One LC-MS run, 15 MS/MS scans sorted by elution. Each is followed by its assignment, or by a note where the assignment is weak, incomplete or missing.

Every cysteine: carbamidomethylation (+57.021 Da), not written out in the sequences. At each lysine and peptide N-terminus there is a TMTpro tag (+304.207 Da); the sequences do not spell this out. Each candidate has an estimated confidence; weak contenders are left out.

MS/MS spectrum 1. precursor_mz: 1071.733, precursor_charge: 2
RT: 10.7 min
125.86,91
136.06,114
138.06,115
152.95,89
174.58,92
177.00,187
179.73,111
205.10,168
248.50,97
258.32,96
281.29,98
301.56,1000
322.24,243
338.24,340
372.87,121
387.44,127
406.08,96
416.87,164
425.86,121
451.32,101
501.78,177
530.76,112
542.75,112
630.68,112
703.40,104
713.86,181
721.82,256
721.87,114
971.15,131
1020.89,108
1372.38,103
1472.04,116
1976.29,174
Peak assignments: no assignments
Proposed sequence: unknown

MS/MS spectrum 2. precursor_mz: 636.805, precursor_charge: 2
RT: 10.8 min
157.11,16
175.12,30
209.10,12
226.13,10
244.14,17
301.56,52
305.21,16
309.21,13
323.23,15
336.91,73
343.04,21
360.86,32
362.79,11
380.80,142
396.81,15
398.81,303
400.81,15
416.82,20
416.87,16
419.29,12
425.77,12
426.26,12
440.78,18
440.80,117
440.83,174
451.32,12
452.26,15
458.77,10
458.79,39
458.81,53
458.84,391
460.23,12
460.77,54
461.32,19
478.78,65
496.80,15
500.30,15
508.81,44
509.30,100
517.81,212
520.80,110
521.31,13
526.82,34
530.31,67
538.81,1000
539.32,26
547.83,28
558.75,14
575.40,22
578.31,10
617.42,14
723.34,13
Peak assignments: no assignments
Proposed sequence: not identified

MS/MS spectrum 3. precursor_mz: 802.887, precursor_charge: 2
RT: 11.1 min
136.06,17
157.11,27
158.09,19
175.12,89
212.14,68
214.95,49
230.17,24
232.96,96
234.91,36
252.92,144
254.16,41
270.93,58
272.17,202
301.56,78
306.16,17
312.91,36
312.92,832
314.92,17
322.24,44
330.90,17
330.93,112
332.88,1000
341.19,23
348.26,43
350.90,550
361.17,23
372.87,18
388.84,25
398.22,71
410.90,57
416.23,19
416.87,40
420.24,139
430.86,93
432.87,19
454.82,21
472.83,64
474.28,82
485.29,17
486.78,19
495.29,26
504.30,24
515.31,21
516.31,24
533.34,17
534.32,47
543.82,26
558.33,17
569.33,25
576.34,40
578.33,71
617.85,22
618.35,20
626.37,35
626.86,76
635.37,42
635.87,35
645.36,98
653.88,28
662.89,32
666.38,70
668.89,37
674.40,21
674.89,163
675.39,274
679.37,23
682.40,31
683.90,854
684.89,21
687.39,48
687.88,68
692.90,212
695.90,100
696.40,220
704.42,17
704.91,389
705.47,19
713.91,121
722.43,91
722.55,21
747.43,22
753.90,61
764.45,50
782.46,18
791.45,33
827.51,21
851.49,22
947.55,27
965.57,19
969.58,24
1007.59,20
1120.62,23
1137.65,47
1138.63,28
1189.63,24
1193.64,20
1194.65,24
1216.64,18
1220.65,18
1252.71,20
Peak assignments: 175.12 (y1), 272.17 (y2), 420.24 (b1), 576.34 (b2), 157.11 (y1-H2O), 158.09 (y1-NH3), 254.16 (y2-H2O), 341.19 (y3-H3PO4), 398.22 (y4-H3PO4), 764.45 (y7-H3PO4), 558.33 (b2-H2O), 645.36 (b3-H3PO4), 753.90 (precursor-H3PO4^2)
Proposed sequence: DRS(+79.97)PIRGS(+79.97)PR (highly likely, 90%)
Chemical formula: C54[13C]7H108N20[15N]2O24P2 | Calculated monoisotopic mass: 1603.7558 Da | Explained intensity: 10% | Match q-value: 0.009 | From protein: Nuclear receptor coactivator 5 (Ncoa5, Q91W39) | Location: 27-36

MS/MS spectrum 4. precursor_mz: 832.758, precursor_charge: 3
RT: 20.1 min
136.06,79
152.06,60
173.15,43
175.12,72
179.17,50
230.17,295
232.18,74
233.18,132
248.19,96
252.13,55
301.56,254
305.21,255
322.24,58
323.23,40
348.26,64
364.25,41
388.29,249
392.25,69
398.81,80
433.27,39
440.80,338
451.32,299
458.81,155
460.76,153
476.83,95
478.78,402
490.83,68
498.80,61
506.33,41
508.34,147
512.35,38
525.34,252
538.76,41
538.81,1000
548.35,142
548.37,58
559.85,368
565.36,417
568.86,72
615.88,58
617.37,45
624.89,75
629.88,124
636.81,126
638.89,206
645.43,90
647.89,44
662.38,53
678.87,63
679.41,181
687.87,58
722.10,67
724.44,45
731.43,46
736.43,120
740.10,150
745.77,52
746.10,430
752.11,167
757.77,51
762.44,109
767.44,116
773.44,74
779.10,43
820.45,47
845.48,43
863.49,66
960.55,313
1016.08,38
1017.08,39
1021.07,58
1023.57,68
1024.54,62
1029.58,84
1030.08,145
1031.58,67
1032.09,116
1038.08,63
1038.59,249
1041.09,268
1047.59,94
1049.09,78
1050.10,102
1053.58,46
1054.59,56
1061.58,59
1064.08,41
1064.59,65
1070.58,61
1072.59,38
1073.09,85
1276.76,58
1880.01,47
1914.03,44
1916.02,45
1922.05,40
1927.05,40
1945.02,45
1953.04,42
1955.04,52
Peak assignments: 451.32 (y1), 508.34 (y2), 565.36 (y3), 679.41 (y4), 1024.54 (y7), 392.25 (b1), 548.35 (b2), 490.83 (b3^2), 662.38 (y4-NH3), 762.44 (y5-CH4SO), 863.49 (y6-CH4SO), 960.55 (y7-CH4SO), 525.34 (b4-H3PO4^2), 568.86 (b5-H3PO4^2), 687.87 (b7-H3PO4^2), 364.25 (a1), 305.21 (whole tag)
Proposed sequence: SRKS(+79.97)SGT(+79.97)PTM(+15.99)NGGK (highly likely, 90%); SRKSS(+79.97)GT(+79.97)PTM(+15.99)NGGK (less likely, 5%)
The site of the modification is ambiguous.
Chemical formula: C79[13C]21H175N23[15N]6O37P2S | Calculated monoisotopic mass: 2495.2426 Da | Explained intensity: 22% | From protein: Fibroblast growth factor 12 (Fgf12, P61329) | Location: 223-236

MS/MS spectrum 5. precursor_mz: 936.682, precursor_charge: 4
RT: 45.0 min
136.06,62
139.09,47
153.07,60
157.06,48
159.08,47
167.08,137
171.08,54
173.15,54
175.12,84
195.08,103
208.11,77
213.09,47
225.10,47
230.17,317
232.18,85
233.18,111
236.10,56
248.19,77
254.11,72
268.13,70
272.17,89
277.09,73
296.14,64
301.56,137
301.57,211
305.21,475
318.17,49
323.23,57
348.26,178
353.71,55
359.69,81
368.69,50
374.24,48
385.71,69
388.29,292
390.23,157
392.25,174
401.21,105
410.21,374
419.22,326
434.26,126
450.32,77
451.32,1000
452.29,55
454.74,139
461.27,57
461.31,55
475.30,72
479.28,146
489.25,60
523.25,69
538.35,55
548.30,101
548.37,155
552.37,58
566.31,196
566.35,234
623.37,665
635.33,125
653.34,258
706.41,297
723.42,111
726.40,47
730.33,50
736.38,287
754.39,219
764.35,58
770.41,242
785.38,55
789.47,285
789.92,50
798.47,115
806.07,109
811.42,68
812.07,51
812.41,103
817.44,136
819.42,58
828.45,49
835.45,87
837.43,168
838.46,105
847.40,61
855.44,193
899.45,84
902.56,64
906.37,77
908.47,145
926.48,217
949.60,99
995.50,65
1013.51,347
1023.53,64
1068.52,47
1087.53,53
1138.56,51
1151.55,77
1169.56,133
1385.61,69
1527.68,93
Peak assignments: no assignments
Proposed sequence: unidentified

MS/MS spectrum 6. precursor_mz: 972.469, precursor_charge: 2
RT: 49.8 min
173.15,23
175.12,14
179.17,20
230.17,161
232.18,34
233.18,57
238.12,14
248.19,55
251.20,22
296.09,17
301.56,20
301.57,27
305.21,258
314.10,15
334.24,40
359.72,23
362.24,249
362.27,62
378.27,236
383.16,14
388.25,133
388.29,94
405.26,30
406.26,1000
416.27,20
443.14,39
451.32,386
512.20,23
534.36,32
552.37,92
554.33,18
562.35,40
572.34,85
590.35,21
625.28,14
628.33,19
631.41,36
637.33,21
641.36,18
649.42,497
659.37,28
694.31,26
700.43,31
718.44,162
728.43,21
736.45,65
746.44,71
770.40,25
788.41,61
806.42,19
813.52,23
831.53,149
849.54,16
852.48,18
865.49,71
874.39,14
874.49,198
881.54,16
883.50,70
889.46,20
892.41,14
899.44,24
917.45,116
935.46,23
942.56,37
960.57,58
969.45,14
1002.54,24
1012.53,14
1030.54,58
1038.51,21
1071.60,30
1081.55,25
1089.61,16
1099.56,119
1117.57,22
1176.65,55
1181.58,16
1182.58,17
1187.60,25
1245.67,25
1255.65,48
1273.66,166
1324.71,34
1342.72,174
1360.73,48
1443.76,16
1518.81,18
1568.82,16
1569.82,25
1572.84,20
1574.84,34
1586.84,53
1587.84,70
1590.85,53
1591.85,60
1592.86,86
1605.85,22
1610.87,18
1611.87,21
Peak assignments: 451.32 (y1), 552.37 (y2), 649.42 (y3), 1187.60 (y7), 534.36 (y2-H2O), 631.41 (y3-H2O), 718.44 (y4-H3PO4), 831.53 (y5-H3PO4), 416.27 (y5-H3PO4^2), 960.57 (y6-H3PO4), 1089.61 (y7-H3PO4), 1176.65 (y8-H3PO4), 1360.73 (y10-H3PO4), 572.34 (b3-H3PO4), 659.37 (b4-H3PO4), 788.41 (b5-H3PO4), 917.45 (b6-H3PO4), 1030.54 (b7-H3PO4), 305.21 (whole tag)
Proposed sequence: T(+79.97)PSSEEIS(+79.97)PTK (about even, 40%); TPS(+79.97)SEEIS(+79.97)PTK (less likely, 35%); TPSS(+79.97)EEIS(+79.97)PTK (less likely, 25%)
The site of the modification is ambiguous.
From protein: RalA-binding protein 1 (Ralbp1, Q62172) | Location: 27-37

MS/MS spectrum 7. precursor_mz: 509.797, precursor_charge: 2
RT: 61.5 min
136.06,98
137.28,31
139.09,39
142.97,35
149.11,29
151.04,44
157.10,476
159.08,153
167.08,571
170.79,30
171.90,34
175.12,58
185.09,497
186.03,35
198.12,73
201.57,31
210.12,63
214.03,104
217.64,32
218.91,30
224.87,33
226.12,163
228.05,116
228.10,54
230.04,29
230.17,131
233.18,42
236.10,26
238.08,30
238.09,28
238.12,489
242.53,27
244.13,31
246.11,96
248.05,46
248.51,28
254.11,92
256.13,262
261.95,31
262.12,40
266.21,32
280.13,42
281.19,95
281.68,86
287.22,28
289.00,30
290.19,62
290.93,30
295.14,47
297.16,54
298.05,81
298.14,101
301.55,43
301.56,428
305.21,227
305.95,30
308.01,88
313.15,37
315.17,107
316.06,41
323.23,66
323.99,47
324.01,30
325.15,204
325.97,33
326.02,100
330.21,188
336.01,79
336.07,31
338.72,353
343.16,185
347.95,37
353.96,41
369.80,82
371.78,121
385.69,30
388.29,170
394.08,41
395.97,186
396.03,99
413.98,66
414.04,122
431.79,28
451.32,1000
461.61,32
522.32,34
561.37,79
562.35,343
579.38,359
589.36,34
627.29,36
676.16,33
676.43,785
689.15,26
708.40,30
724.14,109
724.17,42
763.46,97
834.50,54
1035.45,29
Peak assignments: no assignments
Proposed sequence: not identified

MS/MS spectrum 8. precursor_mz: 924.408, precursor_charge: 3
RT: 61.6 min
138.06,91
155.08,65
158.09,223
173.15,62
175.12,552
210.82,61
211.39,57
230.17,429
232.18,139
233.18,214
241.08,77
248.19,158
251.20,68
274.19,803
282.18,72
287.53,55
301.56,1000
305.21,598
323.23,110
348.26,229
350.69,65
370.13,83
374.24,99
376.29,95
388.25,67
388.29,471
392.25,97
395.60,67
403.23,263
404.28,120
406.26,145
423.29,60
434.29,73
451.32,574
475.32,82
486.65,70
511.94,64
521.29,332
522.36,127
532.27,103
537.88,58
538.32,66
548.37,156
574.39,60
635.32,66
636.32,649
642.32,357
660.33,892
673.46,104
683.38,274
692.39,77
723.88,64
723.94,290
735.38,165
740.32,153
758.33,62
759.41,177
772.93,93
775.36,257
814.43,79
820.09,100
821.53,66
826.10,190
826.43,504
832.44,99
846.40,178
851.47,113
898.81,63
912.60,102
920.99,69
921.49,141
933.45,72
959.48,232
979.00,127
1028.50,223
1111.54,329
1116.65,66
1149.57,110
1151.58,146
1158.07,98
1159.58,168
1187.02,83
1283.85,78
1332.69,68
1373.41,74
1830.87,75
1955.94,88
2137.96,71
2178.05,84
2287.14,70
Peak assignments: no assignments
Proposed sequence: unassigned

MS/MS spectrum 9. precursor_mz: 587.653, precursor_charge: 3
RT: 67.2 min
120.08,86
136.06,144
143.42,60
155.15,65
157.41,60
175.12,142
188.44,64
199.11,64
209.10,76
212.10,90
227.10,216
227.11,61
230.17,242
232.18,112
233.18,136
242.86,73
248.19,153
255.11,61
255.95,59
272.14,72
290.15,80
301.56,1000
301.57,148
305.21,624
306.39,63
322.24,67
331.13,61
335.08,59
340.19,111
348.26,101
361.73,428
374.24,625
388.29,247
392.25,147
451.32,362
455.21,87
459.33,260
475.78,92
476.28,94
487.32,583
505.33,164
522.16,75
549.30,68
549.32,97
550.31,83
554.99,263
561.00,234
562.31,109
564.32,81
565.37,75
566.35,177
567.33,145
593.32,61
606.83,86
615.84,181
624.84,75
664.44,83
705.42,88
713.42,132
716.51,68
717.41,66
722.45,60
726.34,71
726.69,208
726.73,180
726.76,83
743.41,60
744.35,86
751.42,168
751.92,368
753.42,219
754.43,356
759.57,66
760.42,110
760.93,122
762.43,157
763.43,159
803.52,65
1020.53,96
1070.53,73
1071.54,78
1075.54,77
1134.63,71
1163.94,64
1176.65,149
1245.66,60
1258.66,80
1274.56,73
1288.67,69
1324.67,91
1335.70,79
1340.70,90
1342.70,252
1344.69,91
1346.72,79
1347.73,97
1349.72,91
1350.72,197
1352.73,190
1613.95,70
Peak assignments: 451.32 (y1), 566.35 (y2), 722.45 (y3), 361.73 (y3^2), 475.78 (y5^2), 1176.65 (y7), 549.32 (y2-NH3), 705.42 (y3-NH3), 487.32 (b2-H3PO4), 713.42 (b4-H3PO4), 606.83 (b8-H3PO4^2), 554.99 (precursor-H3PO4^3), 305.21 (whole tag), 476.28 (y5^2 iso1)
Proposed sequence: S(+79.97)LPELDRDK (more likely than not, 80%); none of these (less likely, 20%)

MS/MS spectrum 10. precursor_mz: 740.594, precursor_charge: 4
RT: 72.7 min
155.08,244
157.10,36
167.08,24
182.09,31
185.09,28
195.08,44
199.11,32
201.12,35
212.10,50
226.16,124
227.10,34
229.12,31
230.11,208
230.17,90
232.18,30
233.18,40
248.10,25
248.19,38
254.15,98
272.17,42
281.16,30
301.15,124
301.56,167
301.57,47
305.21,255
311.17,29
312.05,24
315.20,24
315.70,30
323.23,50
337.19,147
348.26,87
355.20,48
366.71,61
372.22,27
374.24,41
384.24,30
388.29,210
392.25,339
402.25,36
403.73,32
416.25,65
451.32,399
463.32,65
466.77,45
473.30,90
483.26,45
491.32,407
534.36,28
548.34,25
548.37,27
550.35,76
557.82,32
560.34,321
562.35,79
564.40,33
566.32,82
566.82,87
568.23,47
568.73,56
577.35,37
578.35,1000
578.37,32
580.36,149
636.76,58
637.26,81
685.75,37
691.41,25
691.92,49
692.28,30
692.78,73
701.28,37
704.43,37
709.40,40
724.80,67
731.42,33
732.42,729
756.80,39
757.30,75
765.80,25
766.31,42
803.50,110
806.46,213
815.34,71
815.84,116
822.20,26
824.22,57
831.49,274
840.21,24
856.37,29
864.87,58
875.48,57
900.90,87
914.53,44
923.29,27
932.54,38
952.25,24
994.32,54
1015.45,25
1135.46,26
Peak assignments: no assignments
Proposed sequence: unassigned

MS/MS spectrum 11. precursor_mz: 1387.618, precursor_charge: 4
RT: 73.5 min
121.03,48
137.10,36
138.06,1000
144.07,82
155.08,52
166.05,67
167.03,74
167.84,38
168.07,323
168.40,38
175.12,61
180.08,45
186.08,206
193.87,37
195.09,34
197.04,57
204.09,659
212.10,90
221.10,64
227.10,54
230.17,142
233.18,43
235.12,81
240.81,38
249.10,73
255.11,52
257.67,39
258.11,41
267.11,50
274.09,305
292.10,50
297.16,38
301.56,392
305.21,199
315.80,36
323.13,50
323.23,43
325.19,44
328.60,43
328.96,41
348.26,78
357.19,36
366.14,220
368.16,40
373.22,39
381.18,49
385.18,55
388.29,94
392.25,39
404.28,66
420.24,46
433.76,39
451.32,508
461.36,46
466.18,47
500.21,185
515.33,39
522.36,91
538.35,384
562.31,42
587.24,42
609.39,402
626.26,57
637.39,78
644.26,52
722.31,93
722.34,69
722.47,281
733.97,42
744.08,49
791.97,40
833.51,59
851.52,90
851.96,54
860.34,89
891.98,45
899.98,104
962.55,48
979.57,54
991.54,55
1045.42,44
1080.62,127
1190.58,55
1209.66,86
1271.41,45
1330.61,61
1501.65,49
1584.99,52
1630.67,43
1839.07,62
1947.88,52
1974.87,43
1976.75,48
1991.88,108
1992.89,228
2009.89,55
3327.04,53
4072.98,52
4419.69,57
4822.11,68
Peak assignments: no assignments
Proposed sequence: unidentified

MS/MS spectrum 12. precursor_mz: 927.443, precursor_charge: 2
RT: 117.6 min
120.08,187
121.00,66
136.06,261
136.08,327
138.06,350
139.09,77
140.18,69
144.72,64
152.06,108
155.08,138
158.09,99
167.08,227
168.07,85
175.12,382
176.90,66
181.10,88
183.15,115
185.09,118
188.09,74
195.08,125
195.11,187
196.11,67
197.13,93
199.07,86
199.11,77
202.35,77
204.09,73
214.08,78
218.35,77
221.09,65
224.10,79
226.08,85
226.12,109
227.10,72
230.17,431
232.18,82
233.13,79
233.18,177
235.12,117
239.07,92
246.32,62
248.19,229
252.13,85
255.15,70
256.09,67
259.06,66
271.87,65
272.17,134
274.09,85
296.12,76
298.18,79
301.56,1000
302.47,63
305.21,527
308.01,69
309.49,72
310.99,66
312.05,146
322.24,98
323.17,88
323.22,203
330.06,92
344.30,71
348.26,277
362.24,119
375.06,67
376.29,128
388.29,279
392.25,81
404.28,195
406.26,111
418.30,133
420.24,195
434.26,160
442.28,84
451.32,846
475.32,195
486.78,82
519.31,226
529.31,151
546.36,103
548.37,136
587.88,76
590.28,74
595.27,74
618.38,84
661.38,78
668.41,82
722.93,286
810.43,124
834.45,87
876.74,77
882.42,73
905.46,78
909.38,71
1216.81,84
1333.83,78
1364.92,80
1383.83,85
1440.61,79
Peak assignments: 451.32 (y1), 362.24 (b1), 475.32 (b2), 546.36 (b3), 661.38 (b4), 305.21 (whole tag)
Proposed sequence: GLADS(+79.97)GCWGDK (about even, 40%); none of these (about even, 60%)

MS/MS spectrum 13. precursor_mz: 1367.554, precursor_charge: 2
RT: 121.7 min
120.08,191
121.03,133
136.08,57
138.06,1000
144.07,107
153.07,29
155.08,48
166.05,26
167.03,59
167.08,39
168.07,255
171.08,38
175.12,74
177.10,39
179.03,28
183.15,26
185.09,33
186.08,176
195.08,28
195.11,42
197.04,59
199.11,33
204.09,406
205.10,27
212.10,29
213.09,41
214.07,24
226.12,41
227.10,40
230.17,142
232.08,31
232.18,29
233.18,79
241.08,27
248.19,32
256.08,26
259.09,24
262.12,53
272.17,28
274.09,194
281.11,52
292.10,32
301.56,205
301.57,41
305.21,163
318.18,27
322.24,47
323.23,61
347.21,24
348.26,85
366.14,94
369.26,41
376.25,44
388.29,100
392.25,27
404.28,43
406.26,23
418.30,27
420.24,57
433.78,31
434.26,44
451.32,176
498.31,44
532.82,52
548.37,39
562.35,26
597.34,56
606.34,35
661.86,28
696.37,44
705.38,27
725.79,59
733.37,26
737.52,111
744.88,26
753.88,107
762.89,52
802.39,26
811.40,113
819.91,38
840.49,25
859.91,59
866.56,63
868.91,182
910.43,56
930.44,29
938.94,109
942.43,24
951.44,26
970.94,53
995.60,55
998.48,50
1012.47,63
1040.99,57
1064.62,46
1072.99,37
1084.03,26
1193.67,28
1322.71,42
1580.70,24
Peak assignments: no assignments
Proposed sequence: unknown

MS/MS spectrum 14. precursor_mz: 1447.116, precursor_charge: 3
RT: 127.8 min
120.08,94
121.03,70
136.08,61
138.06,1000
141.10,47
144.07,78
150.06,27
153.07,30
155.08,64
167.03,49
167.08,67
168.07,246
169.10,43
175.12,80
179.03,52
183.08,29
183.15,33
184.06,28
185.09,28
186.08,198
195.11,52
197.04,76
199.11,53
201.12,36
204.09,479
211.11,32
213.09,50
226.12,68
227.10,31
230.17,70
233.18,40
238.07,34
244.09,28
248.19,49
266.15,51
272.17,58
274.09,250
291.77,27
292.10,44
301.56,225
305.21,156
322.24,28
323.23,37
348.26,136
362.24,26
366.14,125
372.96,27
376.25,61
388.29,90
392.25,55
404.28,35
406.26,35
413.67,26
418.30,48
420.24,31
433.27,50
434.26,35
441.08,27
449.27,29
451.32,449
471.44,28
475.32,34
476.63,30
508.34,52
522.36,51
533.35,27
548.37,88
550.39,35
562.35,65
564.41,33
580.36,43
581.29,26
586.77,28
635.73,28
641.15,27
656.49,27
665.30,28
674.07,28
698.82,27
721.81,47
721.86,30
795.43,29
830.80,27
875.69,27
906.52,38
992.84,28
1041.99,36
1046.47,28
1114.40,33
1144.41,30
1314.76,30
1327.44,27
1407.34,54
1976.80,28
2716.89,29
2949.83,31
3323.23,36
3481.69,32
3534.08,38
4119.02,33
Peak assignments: no assignments
Proposed sequence: unknown

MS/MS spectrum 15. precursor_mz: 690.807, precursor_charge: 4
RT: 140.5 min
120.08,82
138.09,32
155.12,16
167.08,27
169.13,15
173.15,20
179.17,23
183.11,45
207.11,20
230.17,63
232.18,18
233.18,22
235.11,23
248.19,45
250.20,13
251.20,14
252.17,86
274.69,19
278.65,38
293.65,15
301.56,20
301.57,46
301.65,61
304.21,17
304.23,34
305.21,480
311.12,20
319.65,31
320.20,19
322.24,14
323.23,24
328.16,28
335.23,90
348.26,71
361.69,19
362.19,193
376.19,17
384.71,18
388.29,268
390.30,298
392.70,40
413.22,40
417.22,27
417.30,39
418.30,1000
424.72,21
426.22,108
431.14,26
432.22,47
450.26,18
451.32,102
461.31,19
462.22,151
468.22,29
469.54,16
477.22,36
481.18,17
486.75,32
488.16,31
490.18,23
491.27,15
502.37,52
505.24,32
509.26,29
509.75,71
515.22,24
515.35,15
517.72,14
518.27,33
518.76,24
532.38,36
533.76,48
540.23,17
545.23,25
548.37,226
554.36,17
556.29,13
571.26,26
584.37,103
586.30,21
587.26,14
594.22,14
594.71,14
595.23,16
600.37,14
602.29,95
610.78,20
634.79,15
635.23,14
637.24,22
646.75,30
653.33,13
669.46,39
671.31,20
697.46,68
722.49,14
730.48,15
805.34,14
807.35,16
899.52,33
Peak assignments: no assignments
Proposed sequence: no confident match

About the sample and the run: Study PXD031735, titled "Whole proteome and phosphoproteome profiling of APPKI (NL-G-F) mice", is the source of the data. The sample comes from Mus musculus. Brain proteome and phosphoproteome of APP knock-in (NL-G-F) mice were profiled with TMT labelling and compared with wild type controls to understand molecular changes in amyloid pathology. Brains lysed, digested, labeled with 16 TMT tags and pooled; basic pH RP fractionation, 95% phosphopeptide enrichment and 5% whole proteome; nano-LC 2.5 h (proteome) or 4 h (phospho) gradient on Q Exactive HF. Recorded for this sample: material: brain. The proteins underwent trypsin digestion. Fragmentation by HCD; spectra measured on Q Exactive HF.